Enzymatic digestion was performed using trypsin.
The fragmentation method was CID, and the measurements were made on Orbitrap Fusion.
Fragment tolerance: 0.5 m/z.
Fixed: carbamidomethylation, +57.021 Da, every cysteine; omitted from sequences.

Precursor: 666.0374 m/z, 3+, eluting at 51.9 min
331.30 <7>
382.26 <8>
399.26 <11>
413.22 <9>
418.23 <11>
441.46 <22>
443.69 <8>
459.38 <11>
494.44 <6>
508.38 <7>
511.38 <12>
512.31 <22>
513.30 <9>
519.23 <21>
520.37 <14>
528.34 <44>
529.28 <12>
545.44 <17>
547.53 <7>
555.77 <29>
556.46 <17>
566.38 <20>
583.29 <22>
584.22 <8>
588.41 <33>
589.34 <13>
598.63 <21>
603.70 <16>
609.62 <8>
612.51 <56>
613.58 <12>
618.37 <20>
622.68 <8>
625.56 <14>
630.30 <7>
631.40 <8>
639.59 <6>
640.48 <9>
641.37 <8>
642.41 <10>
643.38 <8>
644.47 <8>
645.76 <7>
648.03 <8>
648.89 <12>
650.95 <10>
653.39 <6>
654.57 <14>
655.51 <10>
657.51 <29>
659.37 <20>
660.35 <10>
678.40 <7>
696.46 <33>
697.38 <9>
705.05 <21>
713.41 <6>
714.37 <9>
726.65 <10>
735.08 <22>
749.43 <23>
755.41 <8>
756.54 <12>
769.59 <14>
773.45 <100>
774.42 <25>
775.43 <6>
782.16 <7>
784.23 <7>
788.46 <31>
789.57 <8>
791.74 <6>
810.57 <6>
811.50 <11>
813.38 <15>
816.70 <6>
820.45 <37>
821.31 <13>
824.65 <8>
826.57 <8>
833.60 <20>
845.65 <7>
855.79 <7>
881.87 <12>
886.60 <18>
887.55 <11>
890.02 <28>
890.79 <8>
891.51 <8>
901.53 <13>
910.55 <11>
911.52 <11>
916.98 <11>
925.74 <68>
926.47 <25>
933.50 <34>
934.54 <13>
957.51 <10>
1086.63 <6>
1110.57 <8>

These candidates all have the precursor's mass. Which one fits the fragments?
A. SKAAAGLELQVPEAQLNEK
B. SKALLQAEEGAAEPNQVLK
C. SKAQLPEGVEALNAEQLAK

The answer is C, SKAQLPEGVEALNAEQLAK.

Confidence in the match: 99%
Peak annotations:
331.30	y3
459.38	y4
511.38	b5-NH3 or b10-H2O(2+)
528.34	b5
529.28	b5 13C
555.77	b11(2+)
588.41	y5
589.34	y5 13C
612.51	b12(2+)
642.41	y6-NH3
659.37	y6
660.35	y6 13C
705.05	b14(2+)
735.08	y14(2+)
755.41	y7-H2O
769.59	b15(2+)
773.45	y7
774.42	y7 13C
791.74	y15(2+)
811.50	b8
833.60	b16(2+)
886.60	y8
887.55	y8 13C
890.02	b17(2+)
910.55	b9
925.74	b18(2+)
957.51	y9
1086.63	y10
1110.57	b11